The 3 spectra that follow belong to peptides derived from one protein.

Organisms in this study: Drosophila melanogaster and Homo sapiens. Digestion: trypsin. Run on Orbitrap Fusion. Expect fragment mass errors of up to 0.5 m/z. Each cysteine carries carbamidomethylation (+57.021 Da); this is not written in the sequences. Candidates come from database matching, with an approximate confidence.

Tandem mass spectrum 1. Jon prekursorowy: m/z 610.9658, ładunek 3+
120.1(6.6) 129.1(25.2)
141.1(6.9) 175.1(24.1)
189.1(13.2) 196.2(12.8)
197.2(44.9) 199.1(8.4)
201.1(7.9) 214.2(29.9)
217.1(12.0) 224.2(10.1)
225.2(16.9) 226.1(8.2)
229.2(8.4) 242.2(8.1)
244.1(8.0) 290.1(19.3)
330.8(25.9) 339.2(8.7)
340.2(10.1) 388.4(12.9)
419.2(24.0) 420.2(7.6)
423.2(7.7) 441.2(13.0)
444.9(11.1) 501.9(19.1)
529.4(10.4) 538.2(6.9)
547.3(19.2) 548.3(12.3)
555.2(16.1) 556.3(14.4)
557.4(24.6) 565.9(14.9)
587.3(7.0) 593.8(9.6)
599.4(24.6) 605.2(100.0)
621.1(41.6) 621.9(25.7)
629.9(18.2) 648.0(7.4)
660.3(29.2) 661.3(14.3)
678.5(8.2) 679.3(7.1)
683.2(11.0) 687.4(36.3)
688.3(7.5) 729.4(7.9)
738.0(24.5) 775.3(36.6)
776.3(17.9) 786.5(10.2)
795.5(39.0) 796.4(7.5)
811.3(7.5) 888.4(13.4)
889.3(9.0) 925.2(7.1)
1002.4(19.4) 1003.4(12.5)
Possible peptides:
1. QLDTDQQNLDLKEDR: secure, 99%
Explained peaks: y(1) at 175.1, a(2) at 214.2, b(2)-H2O at 224.2, b(2) at 242.2, y(2) at 290.1, y(5)++ at 330.8, b(3)-H2O at 339.2, b(3)-NH3 at 340.2, y(6)++ at 388.4, y(3) at 419.2, y(3) isotope at 420.2, b(4)-NH3 at 441.2, y(7)++ at 444.9, y(8)++ at 501.9, y(4) at 547.3, b(5)-H2O at 555.2, y(9)++ at 565.9, parent-H2O+++ at 605.2, y(10)++ at 629.9, y(5) at 660.3, y(5) isotope at 661.3, b(6)-H2O at 683.2, y(11)++ at 687.4, y(12)++ at 738.0, y(6) at 775.3, y(6) isotope at 776.3, y(13)-H2O++ at 786.5, y(13)++ at 795.5, b(7)-H2O at 811.3, y(7) at 888.4, y(7) isotope at 889.3, y(8) at 1002.4, y(8) isotope at 1003.4

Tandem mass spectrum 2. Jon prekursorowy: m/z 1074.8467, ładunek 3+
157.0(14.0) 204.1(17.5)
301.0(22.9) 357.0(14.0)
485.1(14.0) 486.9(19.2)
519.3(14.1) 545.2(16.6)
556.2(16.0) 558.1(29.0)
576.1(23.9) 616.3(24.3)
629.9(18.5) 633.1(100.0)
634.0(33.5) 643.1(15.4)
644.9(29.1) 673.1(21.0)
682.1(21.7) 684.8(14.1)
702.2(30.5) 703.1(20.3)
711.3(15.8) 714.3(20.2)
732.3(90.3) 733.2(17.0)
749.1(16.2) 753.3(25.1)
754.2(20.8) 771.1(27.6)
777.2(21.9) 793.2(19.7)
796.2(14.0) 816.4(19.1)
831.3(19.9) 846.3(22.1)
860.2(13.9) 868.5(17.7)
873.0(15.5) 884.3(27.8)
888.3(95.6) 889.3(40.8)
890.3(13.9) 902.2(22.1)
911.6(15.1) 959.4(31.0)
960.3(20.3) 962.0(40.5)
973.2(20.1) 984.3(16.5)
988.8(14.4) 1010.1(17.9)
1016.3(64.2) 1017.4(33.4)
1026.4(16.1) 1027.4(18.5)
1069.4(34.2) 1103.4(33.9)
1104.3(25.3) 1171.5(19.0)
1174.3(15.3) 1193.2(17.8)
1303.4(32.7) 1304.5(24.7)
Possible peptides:
1. ASLQSASGSLASGSAATSSGAAGGGGASGAGVVGGNNSGK: secure, 99%
Explained peaks: y(2) at 204.1, b(6) or y(6)-H2O at 558.1, y(6) at 576.1, y(15)++ at 616.3, y(7) at 633.1, y(7) isotope at 634.0, y(16)++ at 644.9, y(17)++ at 673.1, b(8) at 702.2, y(8) at 732.3, y(8) isotope at 733.2, y(9) at 831.3, b(10)-H2O at 884.3, y(10) at 888.3, y(10) isotope at 889.3, y(11) at 959.4, y(11) isotope at 960.3, b(11) at 973.2, y(26)++ at 1010.1, y(12) at 1016.3, y(12) isotope at 1017.4, y(13) at 1103.4, y(13) isotope at 1104.3, y(14) at 1174.3

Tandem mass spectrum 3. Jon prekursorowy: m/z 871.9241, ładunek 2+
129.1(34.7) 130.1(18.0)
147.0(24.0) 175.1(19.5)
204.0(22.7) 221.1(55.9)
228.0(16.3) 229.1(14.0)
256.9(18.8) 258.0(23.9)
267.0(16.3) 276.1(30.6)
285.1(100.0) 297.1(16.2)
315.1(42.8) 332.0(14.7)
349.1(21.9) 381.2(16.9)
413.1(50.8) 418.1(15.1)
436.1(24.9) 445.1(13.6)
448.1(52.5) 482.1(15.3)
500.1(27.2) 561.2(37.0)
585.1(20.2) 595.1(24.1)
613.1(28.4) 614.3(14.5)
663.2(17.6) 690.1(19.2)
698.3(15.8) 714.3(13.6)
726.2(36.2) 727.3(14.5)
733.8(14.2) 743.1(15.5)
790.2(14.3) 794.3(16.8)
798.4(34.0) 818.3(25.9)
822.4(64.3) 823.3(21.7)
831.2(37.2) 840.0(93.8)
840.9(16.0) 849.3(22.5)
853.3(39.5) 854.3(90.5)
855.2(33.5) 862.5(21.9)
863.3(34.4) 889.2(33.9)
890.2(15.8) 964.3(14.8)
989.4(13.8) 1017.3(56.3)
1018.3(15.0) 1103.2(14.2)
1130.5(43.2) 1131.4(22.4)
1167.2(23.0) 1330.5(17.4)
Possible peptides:
1. M[Oxidation]HQSLIQAQELGDEK: secure, 99%
Explained peaks: y(1)-H2O at 129.1, y(1) at 147.0, a(2) at 256.9, y(2)-H2O at 258.0, b(2)-H2O at 267.0, y(2) at 276.1, b(2) at 285.1, b(3) at 413.1, y(8)++ at 445.1, y(4) at 448.1, b(4)-H2O at 482.1, b(4) at 500.1, y(5) at 561.2, a(5) at 585.1, b(5)-H2O at 595.1, b(5) at 613.1, b(5) isotope at 614.3, y(6) at 690.1, a(6) at 698.3, b(6) at 726.2, b(6) isotope at 727.3, y(14)++ at 798.4, y(7) at 818.3, b(7) at 854.3, b(7) isotope at 855.2, y(8) at 889.2, y(8) isotope at 890.2, y(9) at 1017.3, y(9) isotope at 1018.3, y(10) at 1130.5, y(10) isotope at 1131.4, y(12) at 1330.5

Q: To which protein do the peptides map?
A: Inhibitor of growth protein (Dmel\CG7379, Q9VEF5, Drosophila melanogaster).

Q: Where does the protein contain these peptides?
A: MHQSLIQAQELGDEK (79-93), QLDTDQQNLDLKEDR (110-124), ASLQSASGSLASGSAATSSGAAGGGGASGAGVVGGNNSGK (286-325).

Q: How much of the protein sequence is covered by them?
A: A total of 70 of 433 residues (16%).